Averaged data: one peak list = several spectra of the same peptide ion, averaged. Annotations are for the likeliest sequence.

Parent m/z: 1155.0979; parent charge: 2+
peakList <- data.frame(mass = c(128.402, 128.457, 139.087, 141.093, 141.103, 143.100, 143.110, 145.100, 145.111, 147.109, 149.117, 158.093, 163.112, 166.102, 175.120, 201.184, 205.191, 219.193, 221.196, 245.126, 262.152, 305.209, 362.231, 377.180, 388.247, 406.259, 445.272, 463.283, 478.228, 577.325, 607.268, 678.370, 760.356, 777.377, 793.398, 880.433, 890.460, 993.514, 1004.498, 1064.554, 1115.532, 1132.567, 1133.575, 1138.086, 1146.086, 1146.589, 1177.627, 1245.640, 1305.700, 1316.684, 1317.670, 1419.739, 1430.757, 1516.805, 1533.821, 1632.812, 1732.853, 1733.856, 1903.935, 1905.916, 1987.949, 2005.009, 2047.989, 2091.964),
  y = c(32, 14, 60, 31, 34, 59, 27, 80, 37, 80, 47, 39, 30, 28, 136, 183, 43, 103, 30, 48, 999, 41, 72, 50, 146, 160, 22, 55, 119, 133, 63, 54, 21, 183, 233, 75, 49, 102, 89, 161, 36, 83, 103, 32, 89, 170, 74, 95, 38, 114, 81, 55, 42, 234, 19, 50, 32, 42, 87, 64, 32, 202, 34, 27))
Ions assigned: 175.120 -> y1+, 262.152 -> y2+, 377.180 -> y3+, 478.228 -> y4+, 607.268 -> y5+, 777.377 -> y7+, 890.460 -> y8+, 1004.498 -> y9+, 1132.567 -> y10+, 1245.640 -> y11+, 1316.684 -> y12+, 1516.805 -> y14+, 1732.853 -> y16+, 1903.935 -> y18+, 406.259 -> b1+, 463.283 -> b2+, 577.325 -> b3+, 678.370 -> b4+, 793.398 -> b5+, 880.433 -> b6+, 993.514 -> b7+, 1064.554 -> b8+, 1177.627 -> b9+, 1305.700 -> b10+, 1419.739 -> b11+, 158.093 -> y1-NH3+, 245.126 -> y2-NH3+, 760.356 -> y7-NH3+, 1115.532 -> y10-NH3+, 445.272 -> b2-H2O+, 1146.086 -> parent-H2O++, 1146.589 -> parent-NH3++, 305.209 -> intact tag, 1133.575 -> y10+ iso1, 1317.670 -> y12+ iso1, 1733.856 -> y16+ iso1
Best candidate: (+304.21)-TGNTDSLALQNIGLETDSR
Certainty: 99%
Lower-ranked matches: none
Chemical formula: C88[13C]7H161N28[15N]O37; Calculated mass: 2308.1813 Da; Backbone bonds with an ion: 17 of 18; Source protein: Soluble pyridine nucleotide transhydrogenase (sthA, P27306); Protein positions: 272-290; Taxon: Escherichia coli

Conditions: Source species: Escherichia coli. The technique used to fragment the peptides was HCD.